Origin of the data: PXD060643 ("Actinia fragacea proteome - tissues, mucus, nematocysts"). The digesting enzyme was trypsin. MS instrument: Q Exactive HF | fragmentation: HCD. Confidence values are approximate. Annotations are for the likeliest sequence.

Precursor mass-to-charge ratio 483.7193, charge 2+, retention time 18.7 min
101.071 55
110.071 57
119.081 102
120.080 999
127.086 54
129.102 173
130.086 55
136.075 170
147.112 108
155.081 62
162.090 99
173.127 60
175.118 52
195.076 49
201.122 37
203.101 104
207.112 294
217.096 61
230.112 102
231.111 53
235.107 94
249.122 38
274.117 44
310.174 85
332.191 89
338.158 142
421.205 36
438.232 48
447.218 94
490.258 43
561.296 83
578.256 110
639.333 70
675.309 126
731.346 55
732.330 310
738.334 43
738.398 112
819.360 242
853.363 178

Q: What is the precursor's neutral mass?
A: 965.424 Da; that is (m/z − 1.00728) times 2.

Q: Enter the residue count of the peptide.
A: The peptide is 9 residues long.

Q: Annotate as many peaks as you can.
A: 147.112 y1, 332.191 y3, 447.218 y4, 578.256 y5, 675.309 y6, 338.158 y6(2+), 732.330 y7, 819.360 y8, 235.107 b2, 129.102 y1-18, 130.086 y1-17, 201.122 y2-17, 217.096 b2-18, 274.117 b3-18, 207.112 a2, 127.086 GP-28 internal, 155.081 GP internal, 120.080 Imm-F

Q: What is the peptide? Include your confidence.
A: FSGPMDNAK
Confidence: high, 99%

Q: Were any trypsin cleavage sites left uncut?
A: No missed cleavages.

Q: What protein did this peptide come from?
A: Catalase (LOC116300772, A0A6P8IFP3, Actinia tenebrosa), residues 405 to 413.